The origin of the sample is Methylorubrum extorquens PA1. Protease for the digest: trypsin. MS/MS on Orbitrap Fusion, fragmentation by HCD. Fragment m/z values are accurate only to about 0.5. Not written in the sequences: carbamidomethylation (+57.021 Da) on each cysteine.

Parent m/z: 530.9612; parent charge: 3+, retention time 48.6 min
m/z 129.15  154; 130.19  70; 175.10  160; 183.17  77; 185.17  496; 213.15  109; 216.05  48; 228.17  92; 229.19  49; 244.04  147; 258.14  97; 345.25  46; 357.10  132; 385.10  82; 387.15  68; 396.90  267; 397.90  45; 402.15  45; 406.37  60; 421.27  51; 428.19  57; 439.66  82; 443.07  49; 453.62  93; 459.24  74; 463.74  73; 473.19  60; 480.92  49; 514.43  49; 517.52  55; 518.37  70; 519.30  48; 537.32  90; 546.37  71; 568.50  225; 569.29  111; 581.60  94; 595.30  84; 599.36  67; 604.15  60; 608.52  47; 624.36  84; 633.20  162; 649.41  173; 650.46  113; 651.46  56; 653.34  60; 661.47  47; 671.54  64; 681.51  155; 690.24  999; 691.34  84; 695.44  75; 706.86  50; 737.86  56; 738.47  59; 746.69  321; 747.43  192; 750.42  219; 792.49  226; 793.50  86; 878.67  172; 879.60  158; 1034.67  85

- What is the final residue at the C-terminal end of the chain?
  The residue is arginine (R).

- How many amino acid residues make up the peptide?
  14 amino acid residues.

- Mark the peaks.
  690.24 y12^2 | 185.17 a2 | 746.69 y13^2 | 568.50 y10^2 | 750.42 y6 | 649.41 y5 | 633.20 y11^2 | 175.10 y1 | 357.10 b7^2 | 213.15 b2 | 1034.67 y9 | 439.66 y7^2 | 695.44 b7-H2O

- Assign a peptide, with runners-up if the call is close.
  VLNETGVKTPMFVR
ID confidence: almost certain

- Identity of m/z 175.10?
  The m/z 175.10 peak is y1, meaning the last residue (R), charge 1+.

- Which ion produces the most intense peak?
  The peak at m/z 690.24 is y12^2: the last 12 residues (NETGVKTPMFVR), charge 2+.

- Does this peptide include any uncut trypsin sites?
  1, on the C-terminal side of K8.